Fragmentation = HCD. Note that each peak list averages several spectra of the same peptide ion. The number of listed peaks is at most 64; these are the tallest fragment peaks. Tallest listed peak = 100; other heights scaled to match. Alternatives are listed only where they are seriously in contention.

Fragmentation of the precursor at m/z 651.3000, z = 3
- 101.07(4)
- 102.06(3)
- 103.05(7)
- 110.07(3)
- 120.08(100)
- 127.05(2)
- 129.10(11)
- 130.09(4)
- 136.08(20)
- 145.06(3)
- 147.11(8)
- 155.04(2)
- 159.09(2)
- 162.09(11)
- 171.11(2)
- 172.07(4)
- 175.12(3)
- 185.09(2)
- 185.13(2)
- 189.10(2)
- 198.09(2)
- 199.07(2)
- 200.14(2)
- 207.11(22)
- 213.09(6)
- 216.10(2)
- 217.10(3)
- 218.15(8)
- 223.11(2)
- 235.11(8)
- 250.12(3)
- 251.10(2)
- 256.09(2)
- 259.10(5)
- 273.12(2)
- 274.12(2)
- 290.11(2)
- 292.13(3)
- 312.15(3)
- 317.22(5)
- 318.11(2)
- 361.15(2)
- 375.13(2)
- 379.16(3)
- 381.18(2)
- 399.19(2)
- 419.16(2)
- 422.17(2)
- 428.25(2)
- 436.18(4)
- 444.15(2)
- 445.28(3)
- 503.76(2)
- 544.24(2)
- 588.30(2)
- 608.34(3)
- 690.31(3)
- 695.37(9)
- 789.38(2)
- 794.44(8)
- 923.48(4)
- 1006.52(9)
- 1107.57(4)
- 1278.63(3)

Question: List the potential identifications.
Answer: {"FSGNYGNMT(cam)EVSYQVAK": 0.99}

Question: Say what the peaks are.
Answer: 147.11 [y1+]; 218.15 [y2+]; 317.22 [y3+]; 445.28 [y4+]; 608.34 [y5+]; 695.37 [y6+]; 794.44 [y7+]; 923.48 [y8+]; 235.11 [b2+]; 292.13 [b3+]; 129.10 [y1-H2O+]; 130.09 [y1-NH3+]; 200.14 [y2-H2O+]; 428.25 [y4-NH3+]; 217.10 [b2-H2O+]; 274.12 [b3-H2O+]; 207.11 [a2+]; 127.05 [internal SG-H2O]; 145.06 [internal SG]; 171.11 [internal VA]; 172.07 [internal GN]; 223.11 [internal SY-CO]; 251.10 [internal SY]; 259.10 [internal SGN]; 290.11 [internal MT(cam)]; 361.15 [internal SYQ-H2O]; 379.16 [internal SYQ]; 419.16 [internal MT(cam)E]; 422.17 [internal SGNY]; 101.07 [imm Q]; 102.06 [imm E]; 120.08 [imm F]; 136.08 [imm Y]

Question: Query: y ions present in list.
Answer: y1, y2, y3, y4, y5, y6, y7 and y8.

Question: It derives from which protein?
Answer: Protein YdgH (ydgH, P76177), residues 267 to 283.

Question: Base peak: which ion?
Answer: The peak at m/z 120.08 is assigned to imm F, which represents the immonium ion of phenylalanine.

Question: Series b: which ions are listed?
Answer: b2 and b3.